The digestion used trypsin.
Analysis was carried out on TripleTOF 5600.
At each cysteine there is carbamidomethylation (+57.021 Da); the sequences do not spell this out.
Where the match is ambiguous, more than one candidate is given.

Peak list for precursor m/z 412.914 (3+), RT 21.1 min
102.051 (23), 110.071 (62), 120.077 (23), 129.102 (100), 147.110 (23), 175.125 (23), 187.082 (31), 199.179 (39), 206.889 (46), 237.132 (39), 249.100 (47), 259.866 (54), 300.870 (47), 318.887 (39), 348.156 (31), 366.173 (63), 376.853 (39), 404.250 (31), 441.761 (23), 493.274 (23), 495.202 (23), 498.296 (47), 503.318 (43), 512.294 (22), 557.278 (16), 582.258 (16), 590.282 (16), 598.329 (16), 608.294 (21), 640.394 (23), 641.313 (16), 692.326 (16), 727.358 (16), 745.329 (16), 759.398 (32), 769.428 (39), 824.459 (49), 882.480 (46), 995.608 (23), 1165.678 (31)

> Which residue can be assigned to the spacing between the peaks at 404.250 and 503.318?
Gap 99.068: valine (V), residue mass 99.068.

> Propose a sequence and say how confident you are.
#1 AGLLLEHVEKK 99%

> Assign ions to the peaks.
y1-H2O = 129.10, immonium H = 110.07, y8^2 = 498.30, y4 = 503.32, y6 = 769.43, y3 = 404.25, y10 = 1165.68, y1 = 147.11, y7^2 = 441.76, internal LLEH = 493.27, y8 = 995.61

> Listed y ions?
y1, y3, y4, y6, y7, y8 and y10.

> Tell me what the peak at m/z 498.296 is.
m/z 498.296 corresponds to y8^2, i.e. the last 8 residues (LLEHVEKK), charge 2+.

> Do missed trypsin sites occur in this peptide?
The peptide has 1, after K10.

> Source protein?
Long-chain-fatty-acid--CoA ligase (ACSL6, G1U500), residues 231 to 241.